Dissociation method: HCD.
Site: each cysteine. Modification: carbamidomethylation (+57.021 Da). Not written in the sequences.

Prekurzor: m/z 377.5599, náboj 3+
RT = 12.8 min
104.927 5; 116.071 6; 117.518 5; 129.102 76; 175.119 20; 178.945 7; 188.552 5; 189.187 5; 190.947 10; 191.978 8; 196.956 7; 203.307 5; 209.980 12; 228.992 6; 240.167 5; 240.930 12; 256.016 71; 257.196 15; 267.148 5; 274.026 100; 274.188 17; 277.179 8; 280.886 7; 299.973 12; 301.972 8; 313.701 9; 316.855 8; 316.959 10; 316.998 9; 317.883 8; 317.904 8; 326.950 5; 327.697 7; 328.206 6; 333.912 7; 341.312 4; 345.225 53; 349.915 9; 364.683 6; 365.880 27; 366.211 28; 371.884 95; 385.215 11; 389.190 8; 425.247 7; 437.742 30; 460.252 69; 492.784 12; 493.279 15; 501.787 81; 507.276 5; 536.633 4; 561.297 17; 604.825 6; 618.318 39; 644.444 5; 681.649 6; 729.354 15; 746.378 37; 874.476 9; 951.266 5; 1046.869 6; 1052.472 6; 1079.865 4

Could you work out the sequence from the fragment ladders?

The neutral mass is 1129.658 Da for the 3+ precursor at m/z 377.5599.

y ladder as read from the C-terminus, with water plus a proton (19.018) as the base:
y1 175.119: +156.101 = R
y2 274.188: +99.069 = V
y3 345.225: +71.037 = A
y4 460.252: +115.027 = D
y5 561.297: +101.045 = T
y6 618.318: +57.021 = G
y7 746.378: +128.060 = Q
y8 874.476: +128.098 = K
The last y ion falls 256.19 short of MH+, which corresponds to possibly K + K

So far the sequence reads {256.19}KQGTDAVR, with masses in place of the unread parts.

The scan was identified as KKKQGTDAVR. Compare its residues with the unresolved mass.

Gap 256.19 -> KK (256.190)
The whole peptide comes to 1129.657 Da, against 1129.658 measured.

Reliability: high
Fragment assignments:
175.119  y(1)+
274.188  y(2)+
345.225  y(3)+
460.252  y(4)+
561.297  y(5)+
618.318  y(6)+
746.378  y(7)+
874.476  y(8)+
437.742  y(8)++
501.787  y(9)++
257.196  b(2)+
129.102  b(2)++
729.354  y(7)-NH3+
364.683  y(7)-H2O++
492.784  y(9)-H2O++
493.279  y(9)-NH3++
240.167  b(2)-NH3+
277.179  b(5)-NH3++
327.697  b(6)-NH3++
385.215  b(7)-NH3++
371.884  parent-NH3+++